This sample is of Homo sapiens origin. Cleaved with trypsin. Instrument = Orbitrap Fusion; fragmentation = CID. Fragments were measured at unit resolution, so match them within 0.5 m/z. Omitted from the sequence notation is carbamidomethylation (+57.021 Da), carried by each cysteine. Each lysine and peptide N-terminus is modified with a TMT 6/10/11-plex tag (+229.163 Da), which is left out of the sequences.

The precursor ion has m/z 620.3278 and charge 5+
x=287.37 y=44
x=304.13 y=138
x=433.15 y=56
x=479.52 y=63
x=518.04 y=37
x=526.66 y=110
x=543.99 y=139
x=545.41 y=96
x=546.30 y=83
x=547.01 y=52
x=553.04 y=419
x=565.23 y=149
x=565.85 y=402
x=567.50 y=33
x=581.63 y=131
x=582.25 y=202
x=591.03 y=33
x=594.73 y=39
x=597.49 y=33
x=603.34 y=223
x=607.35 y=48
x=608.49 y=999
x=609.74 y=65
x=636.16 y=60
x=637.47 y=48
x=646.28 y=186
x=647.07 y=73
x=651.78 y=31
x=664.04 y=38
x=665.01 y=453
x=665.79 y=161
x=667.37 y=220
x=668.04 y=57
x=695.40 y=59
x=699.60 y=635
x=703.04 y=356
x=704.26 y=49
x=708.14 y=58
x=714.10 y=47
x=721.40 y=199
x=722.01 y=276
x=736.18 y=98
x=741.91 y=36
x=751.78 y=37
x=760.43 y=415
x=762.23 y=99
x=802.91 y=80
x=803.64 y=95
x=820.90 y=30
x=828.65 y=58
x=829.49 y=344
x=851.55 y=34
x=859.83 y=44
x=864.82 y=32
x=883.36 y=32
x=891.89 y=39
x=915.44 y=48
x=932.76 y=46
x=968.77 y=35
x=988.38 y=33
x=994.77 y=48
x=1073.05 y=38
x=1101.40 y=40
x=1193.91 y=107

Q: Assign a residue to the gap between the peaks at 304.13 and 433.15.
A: The step is 129.02; glutamate (E) has residue mass 129.04 and matches it.

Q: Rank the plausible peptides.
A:
* KQELEEILHDLESRVEEEEER | 99%

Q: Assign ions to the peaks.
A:
ion	m/z
y(2)	304.13
y(3)	433.15
y(9)(2+)	582.25
y(11)(2+)	703.04
y(12)(2+)	760.43
y(13)(3+)	553.04
b(5)(2+)	543.99
b(6)(2+)	608.49
b(7)(2+)	665.01
b(11)(3+)	603.34
b(12)(2+)	968.77
y(10)(2+) or b(12)(3+)	646.28
b(8)(2+) or b(14)-H2O(3+)	721.40